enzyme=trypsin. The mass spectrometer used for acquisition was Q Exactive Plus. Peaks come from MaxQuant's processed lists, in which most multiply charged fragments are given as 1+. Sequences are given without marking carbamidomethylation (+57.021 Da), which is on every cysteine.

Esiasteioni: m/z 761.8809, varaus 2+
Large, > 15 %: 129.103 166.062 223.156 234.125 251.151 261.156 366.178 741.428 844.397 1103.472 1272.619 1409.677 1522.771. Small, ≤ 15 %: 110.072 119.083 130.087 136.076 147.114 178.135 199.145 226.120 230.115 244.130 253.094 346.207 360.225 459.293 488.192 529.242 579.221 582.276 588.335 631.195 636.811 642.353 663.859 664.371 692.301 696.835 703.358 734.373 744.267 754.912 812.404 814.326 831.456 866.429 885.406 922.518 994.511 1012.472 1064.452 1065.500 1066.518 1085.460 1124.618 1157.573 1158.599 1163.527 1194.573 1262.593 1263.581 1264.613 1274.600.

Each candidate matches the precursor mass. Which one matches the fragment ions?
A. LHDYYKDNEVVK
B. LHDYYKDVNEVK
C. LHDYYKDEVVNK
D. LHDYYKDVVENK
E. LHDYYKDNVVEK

C (LHDYYKDEVVNK). Matching the b and y ions to the spectrum gives 13 for A, 13 for B, 20 for C, 15 for D and 13 for E.

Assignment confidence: firm
Peak annotations: 110.072 [imm H]; 129.103 [y(1)-H2O]; 130.087 [y(1)-NH3]; 136.076 [imm Y]; 147.114 [y(1)]; 199.145 [internal-VV]; 223.156 [a(2)]; 244.130 [y(2)-NH3]; 251.151 [b(2)]; 253.094 [internal-HD]; 261.156 [y(2)]; 360.225 [y(3)]; 366.178 [b(3)]; 459.293 [y(4)]; 529.242 [b(4)]; 579.221 [internal-HDYY]; 582.276 [b(9) 2+]; 588.335 [y(5)]; 636.811 [y(10) 2+]; 692.301 [b(5)]; 696.835 [y(11)-NH3 2+]; 703.358 [y(6)]; 831.456 [y(7)]; 994.511 [y(8)]; 1064.452 [b(8)]; 1157.573 [y(9)]; 1163.527 [b(9)]; 1262.593 [b(10)]; 1272.619 [y(10)]; 1409.677 [y(11)]